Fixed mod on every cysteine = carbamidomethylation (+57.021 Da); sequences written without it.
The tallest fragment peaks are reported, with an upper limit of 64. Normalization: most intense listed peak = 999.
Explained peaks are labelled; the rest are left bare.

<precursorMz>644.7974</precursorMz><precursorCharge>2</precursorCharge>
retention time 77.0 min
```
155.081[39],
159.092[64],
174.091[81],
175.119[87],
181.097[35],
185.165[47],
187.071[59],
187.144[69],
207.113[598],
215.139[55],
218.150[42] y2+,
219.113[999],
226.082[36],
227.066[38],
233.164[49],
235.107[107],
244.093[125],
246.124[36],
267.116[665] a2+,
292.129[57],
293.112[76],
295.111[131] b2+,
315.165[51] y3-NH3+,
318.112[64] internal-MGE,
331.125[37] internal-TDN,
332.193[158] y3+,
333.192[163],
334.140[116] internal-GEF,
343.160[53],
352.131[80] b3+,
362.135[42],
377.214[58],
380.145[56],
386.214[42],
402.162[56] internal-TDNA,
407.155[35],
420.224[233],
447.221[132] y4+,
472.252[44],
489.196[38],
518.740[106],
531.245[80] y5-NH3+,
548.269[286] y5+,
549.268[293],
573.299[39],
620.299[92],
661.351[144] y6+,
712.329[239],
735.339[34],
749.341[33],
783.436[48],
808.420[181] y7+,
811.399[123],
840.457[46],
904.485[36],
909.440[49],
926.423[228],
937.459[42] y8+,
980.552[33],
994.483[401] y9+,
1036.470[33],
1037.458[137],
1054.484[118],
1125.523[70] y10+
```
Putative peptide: YMGEFITDNAK
Confidence in the match: 99%
Next best: none
PTMs: none
Elemental formula: C57H85N13O19S
Calculated monoisotopic mass: 1287.5805 Da
Precursor mass error: -0.2 ppm
Explained intensity: 35%
Protein's organism: Ruegeria pomeroyi
Measured neutral mass: 1287.580 Da
Residues the ladder does not order: A10-K11
Likely also present: AYQDVYESWK (2+), giving 235.107 b2+, 333.192 y2+, 420.224 y3+, 549.268 y4+, 712.329 y5+, 811.399 y6+, 926.423 y7+, 1054.484 y8+

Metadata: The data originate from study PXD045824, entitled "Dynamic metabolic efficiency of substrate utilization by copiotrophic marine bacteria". Species in the dataset: Alteromonas macleodii and Ruegeria pomeroyi DSS-3. Conditions of this sample: strain: DSS-3; material: cells; medium: glucose + acetate. The enzyme used for digestion was trypsin. Note that the instrument was Orbitrap Fusion.